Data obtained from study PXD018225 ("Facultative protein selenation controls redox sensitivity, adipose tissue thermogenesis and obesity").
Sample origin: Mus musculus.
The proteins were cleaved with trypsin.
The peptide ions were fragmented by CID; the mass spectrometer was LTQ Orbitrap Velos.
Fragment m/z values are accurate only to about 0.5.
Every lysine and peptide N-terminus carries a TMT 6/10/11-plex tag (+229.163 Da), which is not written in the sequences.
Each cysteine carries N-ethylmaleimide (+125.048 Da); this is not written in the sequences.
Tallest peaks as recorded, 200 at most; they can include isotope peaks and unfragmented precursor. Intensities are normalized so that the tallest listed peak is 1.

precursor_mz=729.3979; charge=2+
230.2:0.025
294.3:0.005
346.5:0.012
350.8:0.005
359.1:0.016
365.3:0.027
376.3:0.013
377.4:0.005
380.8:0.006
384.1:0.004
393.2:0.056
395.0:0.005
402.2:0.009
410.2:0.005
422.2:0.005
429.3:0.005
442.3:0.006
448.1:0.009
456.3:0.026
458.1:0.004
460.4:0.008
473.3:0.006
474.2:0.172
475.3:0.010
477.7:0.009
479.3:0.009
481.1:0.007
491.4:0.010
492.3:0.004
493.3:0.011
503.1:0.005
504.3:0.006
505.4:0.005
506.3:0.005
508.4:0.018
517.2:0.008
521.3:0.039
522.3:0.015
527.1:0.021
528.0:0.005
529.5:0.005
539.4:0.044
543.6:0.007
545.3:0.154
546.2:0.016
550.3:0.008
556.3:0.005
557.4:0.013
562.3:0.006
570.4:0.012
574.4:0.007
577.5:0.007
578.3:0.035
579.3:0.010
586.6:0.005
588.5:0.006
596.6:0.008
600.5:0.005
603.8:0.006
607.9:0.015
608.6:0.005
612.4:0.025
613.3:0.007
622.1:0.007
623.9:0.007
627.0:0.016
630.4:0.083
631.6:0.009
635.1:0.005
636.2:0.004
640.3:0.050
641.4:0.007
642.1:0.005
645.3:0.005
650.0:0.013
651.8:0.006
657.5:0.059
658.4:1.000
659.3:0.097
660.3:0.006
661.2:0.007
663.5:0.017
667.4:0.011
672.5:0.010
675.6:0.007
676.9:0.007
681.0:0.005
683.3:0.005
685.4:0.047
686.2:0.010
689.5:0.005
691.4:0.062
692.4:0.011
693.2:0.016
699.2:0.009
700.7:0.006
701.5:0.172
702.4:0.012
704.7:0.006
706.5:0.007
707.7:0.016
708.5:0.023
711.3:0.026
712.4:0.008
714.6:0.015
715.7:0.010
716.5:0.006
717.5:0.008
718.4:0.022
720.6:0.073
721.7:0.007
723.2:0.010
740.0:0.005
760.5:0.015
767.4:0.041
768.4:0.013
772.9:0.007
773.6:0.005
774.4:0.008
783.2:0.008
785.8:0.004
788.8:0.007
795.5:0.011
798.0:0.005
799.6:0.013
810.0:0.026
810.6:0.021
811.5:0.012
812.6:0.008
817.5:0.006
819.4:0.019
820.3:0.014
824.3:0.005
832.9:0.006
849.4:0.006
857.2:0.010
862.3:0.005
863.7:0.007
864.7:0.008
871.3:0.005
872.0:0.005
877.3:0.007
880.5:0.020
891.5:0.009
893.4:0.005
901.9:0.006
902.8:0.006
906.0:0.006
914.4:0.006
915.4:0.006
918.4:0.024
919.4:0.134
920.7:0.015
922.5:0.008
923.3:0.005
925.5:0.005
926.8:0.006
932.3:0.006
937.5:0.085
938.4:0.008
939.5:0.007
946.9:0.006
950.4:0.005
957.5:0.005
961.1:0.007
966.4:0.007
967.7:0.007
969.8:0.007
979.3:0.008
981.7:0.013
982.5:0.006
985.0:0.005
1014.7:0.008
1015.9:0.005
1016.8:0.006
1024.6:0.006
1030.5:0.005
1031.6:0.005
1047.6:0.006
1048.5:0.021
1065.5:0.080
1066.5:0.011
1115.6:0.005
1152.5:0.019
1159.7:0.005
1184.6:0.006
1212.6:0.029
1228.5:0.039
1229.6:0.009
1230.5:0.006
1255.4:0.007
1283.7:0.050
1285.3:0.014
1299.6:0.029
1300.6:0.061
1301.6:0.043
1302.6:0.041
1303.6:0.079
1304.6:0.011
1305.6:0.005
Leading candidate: YQGICPPVAR
Certainty: 99%
Alternatives: none
Modifications: only the fixed ones
Precursor error: +7.7 ppm
Share of listed intensity explained: 19%
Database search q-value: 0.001
Species: Mus musculus
Observed mass: 1456.781 Da
Order not shown by the fragments: P6-V8
Fragment matches: [(365.3, "a1"), (393.2, "b1"), (521.3, "b2"), (522.3, "b2 13C"), (539.4, "y5"), (578.3, "b3"), (579.3, "b3 13C"), (691.4, "b4"), (692.4, "b4 13C"), (720.6, "parent-H2O++"), (767.4, "y6"), (768.4, "y6 13C"), (880.5, "y7"), (919.4, "b5"), (937.5, "y8"), (938.4, "y8 13C"), (1048.5, "y9-NH3"), (1065.5, "y9"), (1066.5, "y9 13C"), (1212.6, "b8"), (1283.7, "b9")]